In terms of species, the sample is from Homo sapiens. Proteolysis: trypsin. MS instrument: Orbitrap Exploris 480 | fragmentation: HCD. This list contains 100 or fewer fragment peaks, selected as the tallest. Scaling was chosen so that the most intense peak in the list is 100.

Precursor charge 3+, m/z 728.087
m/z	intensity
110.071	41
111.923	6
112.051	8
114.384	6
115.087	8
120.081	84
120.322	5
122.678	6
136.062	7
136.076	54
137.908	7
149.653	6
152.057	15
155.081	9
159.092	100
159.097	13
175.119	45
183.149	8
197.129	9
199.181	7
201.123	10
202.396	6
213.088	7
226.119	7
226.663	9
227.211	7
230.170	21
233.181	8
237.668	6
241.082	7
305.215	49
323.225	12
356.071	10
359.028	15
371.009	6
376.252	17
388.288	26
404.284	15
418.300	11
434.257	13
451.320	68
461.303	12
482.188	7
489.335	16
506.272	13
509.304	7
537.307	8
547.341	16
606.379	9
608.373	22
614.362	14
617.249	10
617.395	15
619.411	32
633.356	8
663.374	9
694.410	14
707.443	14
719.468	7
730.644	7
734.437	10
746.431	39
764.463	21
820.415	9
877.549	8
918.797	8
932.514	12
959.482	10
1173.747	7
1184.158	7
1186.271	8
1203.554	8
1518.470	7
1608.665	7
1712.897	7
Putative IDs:
1) [+304.2071]-VGFVGISNWALDPAK[+304.2071] - very strong
Molecular formula: C90[13C]14H162N20[15N]4O26; Calculated mass: 2181.2443 Da; Intensity explained: 37%; Cleavages seen: 9 of 14; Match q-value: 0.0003; From protein: E3 ubiquitin-protein ligase RNF213 (RNF213, Q63HN8); Position in protein: 2879-2893; Neutral mass: 2181.239 Da; Order taken from the database: S7-L11, P13-A14
Matched peaks: y1 +K[+304.2071] (451.320), y3 +PA (619.411), y4 +D (734.437), b1 +[+304.2071]-V (404.284), b2 +G (461.303), b3 +F (608.373), b4 +V (707.443), b5 +G (764.463), b6 +I (877.549), Imm-F (120.081), Imm-W (159.092), tag ion (305.215)